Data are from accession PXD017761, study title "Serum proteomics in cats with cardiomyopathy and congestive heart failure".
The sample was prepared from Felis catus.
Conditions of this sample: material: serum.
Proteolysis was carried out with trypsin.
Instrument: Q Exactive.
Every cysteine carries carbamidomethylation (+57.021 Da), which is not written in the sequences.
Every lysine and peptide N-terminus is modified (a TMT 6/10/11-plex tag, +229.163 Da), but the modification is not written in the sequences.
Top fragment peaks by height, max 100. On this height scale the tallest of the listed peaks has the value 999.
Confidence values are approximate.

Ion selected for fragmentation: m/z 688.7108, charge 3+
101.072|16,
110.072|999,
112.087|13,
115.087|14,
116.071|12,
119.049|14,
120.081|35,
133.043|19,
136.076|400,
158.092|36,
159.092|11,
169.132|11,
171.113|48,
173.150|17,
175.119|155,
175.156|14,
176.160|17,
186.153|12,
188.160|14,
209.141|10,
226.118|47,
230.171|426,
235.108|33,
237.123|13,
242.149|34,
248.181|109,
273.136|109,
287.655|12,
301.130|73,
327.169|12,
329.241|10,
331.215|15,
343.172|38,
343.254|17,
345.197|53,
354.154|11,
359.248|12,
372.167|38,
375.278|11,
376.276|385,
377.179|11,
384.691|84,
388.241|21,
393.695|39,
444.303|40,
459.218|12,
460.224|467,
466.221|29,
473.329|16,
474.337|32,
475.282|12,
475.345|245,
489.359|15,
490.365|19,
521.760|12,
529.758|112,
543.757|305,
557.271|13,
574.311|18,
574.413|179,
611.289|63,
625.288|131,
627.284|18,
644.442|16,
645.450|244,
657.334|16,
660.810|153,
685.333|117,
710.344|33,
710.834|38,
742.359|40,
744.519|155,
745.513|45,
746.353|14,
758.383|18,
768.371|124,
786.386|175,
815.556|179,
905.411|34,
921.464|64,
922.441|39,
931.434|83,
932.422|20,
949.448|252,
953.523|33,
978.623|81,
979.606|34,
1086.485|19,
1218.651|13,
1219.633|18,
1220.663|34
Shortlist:
1. DN(deam)PQTHYYAVAVVK, probability 60%
2. DN(deam)PQTYHYAVAVVK, probability 35%
Two adjacent residues could be the other way round.
Ion assignments (first sequence):
- 376.276: y1
- 475.345: y2
- 574.413: y3
- 645.450: y4
- 744.519: y5
- 815.556: y6
- 978.623: y7
- 345.197: b1
- 460.224: b2
- 685.333: b4
- 786.386: b5
- 543.757: b7²⁺
- 625.288: b8²⁺
- 660.810: b9²⁺
- 710.344: b10²⁺
- 359.248: y1-NH3
- 768.371: b5-H2O
- 758.383: a5
- 171.113: int(AV)
- 226.118: int(PQ)
- 235.108: int(YA)
- 242.149: int(AVA)
- 273.136: int(HY-CO)
- 301.130: int(HY)
- 327.169: int(PQT)
- 627.284: int(PQTHY)
- 101.072: imm(Q)
- 110.072: imm(H)
- 136.076: imm(Y)
- 230.171: whole tag